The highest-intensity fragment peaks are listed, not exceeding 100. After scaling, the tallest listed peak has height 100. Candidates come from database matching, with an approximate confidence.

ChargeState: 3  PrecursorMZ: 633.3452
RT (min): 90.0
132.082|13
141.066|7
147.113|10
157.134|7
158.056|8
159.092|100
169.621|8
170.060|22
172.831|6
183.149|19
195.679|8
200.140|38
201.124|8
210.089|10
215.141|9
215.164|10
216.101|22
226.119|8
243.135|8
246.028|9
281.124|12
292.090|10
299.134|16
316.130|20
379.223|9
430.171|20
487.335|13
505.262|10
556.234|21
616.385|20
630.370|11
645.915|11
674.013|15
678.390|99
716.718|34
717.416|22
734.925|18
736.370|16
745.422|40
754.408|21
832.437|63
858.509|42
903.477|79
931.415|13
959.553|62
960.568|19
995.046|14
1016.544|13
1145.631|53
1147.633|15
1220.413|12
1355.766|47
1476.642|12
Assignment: WENLPLWTLEEALRK (near certain)
Matched intensity: 51%
Bonds covered: 10 of 14
Protein match: Terminal nucleotidyltransferase 4B (TENT4B, Q8NDF8)
Species: Homo sapiens
Measured neutral mass: 1897.014 Da
Residues the ladder does not order: W1-E2, P5-L6, A12-R14
Peak annotations:
| m/z | ion |
|---|---|
| 147.113 | y1 |
| 487.335 | y4 |
| 616.385 | y5 |
| 745.422 | y6 |
| 858.509 | y7 |
| 959.553 | y8 |
| 1145.631 | y9 |
| 1355.766 | y11 |
| 678.390 | y11++ |
| 734.925 | y12++ |
| 316.130 | b2 |
| 430.171 | b3 |
| 200.140 | y3-NH3++ |
| 736.370 | b6-NH3 |
| 215.141 | internal TL |
| 243.135 | internal LE |
| 159.092 | imm. W |

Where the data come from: Sample species: Homo sapiens. The sample: strain: U2OS; treatment: hydroxyurea; time: 2 h; extract: His10-SUMO-2 conjugate purification (denaturing). The protein sample was treated with trypsin for digestion. The peptide ions were fragmented by HCD.